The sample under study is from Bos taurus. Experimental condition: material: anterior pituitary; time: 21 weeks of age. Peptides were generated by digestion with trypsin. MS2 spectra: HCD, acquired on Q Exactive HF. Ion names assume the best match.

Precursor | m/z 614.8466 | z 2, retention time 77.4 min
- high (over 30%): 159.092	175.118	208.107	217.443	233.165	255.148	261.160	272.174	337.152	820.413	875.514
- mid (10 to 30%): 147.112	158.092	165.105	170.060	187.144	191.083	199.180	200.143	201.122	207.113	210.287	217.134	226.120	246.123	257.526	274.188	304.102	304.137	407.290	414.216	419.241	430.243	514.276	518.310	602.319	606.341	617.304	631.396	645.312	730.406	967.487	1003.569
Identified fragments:
158.09 y1-17
175.12 y1
208.11 b2-18
226.12 b2
337.15 b3-17
419.24 y3
518.31 y4
606.34 prec-17^2
631.40 y5
875.51 y7
1003.57 y8
Candidate peptides:
1. QPQPFLVLMR: 99%
Mods: none | Elemental formula: C57H93N15O13S | Precursor error: -0.9 ppm | Share of listed intensity explained: 30% | Backbone bonds with an ion: 6 of 9 | Protein: Cullin 7 (CUL7, E1BK00) | Position in protein: 653-662 | Taxon: Bos taurus | Measured neutral mass: 1227.679 Da | Residues whose order the peaks leave open: Q1-P2, P4-F5, L8-M9